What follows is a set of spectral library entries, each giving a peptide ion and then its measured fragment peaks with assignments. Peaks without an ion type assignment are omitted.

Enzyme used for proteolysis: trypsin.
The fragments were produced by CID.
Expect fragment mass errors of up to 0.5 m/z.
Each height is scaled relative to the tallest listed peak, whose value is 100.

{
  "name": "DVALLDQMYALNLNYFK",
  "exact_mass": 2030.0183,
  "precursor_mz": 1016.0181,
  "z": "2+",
  "mz_values": [1737.8, 1633.9, 1632.8, 1575.9, 1575.0, 1520.7, 1519.8, 1502.8, 1461.9, 1460.8, 1405.7, 1404.8, 1276.6, 1234.7, 1233.6, 1215.7, 1146.7, 1145.7, 1121.6, 1120.6, 1050.5, 1049.5, 1032.6, 983.7, 982.6, 964.6, 912.5, 911.6, 894.5, 887.4, 886.5, 873.8, 869.5, 868.5, 817.2, 799.3, 798.4, 781.4, 755.5, 685.4, 684.4, 627.4, 571.3, 512.4, 457.3],
  "intensity_values": [9, 9, 12, 6, 14, 19, 31, 6, 21, 28, 7, 11, 12, 33, 63, 15, 31, 58, 13, 37, 15, 31, 7, 27, 59, 7, 20, 36, 6, 6, 33, 8, 15, 8, 6, 32, 100, 8, 6, 7, 22, 6, 33, 7, 16],
  "annotation": ["b15", "y13 iso1", "y13", "b14 iso1", "b14", "y12 iso1", "y12", "y12-NH3", "b13 iso1", "b13", "y11 iso1", "y11", "y10", "b11 iso1", "b11", "b11-H2O", "y9 iso1", "y9", "b10 iso1", "b10", "b9 iso1", "b9", "b9-NH3", "y8 iso1", "y8", "y8-H2O", "y7 iso1", "y7", "y7-NH3", "b8 iso1", "b8", "y14²⁺", "b8-NH3", "b8-H2O", "y13²⁺", "y6 iso1", "y6", "y6-NH3", "b7", "y5 iso1", "y5", "b6", "y4", "b5", "y3"]
}
Confidence: 0.99

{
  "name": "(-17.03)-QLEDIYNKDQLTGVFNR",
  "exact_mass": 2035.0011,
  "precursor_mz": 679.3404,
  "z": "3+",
  "mz_values": [1230.6, 806.3, 800.8, 727.8, 722.9, 693.4, 646.5, 615.7, 593.4, 592.4, 582.3, 535.4, 469.2, 436.2],
  "intensity_values": [27, 26, 43, 65, 100, 72, 33, 43, 28, 87, 30, 35, 33, 54],
  "annotation": ["b10", "y7", "b14²⁺", "y12²⁺", "b12²⁺", "y6", "y11²⁺", "b10²⁺", "y5 iso1", "y5", "b5", "y4", "b4", "y3"]
}
Confidence: 0.99